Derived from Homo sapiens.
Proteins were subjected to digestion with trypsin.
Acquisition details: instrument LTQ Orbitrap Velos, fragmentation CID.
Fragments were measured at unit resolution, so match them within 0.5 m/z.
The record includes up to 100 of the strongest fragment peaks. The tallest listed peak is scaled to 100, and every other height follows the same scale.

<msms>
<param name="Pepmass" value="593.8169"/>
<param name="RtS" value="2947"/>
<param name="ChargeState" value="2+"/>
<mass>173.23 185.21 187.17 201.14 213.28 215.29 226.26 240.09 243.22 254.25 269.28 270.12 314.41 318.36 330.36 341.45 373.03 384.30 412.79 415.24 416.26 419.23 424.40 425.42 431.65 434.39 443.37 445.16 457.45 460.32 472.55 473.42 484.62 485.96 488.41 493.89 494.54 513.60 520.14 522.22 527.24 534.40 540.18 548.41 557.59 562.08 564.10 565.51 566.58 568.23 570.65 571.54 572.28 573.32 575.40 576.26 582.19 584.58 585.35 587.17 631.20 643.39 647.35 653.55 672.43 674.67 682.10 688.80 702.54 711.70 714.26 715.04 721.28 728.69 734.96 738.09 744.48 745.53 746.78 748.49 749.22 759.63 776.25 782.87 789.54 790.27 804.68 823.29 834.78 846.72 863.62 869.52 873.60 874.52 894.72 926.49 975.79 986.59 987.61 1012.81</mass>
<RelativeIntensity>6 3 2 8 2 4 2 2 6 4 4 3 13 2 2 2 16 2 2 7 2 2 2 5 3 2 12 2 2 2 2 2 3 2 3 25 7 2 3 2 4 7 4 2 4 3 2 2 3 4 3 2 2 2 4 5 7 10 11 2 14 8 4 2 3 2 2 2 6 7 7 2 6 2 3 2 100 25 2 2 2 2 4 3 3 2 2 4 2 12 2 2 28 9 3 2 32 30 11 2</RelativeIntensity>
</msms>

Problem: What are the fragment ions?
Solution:
y4 534.40
y5 +I 647.35
y6 +P 744.48
y6^2 373.03
y7 +E 873.60
y8 +I 986.59
y8^2 493.89
b2 +SI 201.14
b3 +I 314.41
b4 +E 443.37
b6 +PI 653.55
b4-H2O 425.42
a2 173.23
y6+i 745.53
y7+i 874.52
y8+i 987.61

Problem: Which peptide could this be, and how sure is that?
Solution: {"SIIEPITEER": 0.99}

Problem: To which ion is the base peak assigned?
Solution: m/z: 744.48 | Ion: y6 | Description: the last 6 residues (PITEER), charge 1+

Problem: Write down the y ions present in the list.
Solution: y4, y5, y6, y7 and y8.

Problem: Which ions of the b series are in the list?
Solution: b2, b3, b4 and b6.

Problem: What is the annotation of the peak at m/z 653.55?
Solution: Peak at m/z 653.55, assigned b6: the first 6 residues (SIIEPI), charge 1+.